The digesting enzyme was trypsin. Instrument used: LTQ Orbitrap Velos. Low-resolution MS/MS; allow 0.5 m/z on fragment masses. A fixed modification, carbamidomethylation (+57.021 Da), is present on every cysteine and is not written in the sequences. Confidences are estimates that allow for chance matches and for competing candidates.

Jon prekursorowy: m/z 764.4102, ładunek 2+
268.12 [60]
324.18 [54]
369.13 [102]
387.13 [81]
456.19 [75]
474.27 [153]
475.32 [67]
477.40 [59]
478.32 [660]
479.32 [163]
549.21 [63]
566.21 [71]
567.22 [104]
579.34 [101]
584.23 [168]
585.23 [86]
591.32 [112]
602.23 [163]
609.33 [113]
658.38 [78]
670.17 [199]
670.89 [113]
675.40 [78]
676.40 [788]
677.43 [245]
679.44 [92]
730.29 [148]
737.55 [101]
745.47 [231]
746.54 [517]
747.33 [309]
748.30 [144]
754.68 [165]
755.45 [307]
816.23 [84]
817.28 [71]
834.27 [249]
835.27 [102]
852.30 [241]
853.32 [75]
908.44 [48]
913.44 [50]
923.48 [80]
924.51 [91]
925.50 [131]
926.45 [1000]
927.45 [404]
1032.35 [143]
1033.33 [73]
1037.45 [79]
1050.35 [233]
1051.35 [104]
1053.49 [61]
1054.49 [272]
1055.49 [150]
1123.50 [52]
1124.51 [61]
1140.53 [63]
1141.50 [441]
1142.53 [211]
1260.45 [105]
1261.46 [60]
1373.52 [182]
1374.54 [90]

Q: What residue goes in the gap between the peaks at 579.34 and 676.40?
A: Measured gap 97.06 versus residue mass 97.05: a match to proline (P).

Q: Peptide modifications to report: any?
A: Yep: a heavy SILAC label on K14.

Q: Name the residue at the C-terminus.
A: K = lysine.

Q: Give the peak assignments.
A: 268.12 -> y2 +LK(+8), 478.32 -> y4 +PL, 579.34 -> y5 +T, 676.40 -> y6 +P, 926.45 -> y8 +YS, 1054.49 -> y9 +Q, 1141.50 -> y10 +S, 679.44 -> y12^2 +SE, 387.13 -> b4, 474.27 -> b5 +S, 602.23 -> b6 +Q, 852.30 -> b8 +YS, 1050.35 -> b10 +PT, 1260.45 -> b12 +PL, 1373.52 -> b13 +L, 658.38 -> y6-H2O, 745.47 -> y7-H2O, 908.44 -> y8-H2O, 1037.45 -> y9-NH3, 1123.50 -> y10-H2O, 1124.51 -> y10-NH3, 369.13 -> b4-H2O, 456.19 -> b5-H2O, 584.23 -> b6-H2O, 834.27 -> b8-H2O, 1032.35 -> b10-H2O, 755.45 -> precursor-H2O^2, 475.32 -> b5+i, 479.32 -> y4+i, 677.43 -> y6+i, 853.32 -> b8+i, 927.45 -> y8+i, 1051.35 -> b10+i, 1055.49 -> y9+i, 1142.53 -> y10+i, 1261.46 -> b12+i, 1374.54 -> b13+i

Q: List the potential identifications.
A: LGSESQYSPTPLLK(+8)
Conf.: secure, 99%

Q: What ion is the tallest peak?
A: It is y8 at m/z 926.45: the last 8 residues (YSPTPLLK), charge 1+.

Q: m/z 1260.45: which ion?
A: The ion b12 accounts for m/z 1260.45: the first 12 residues (LGSESQYSPTPL), charge 1+.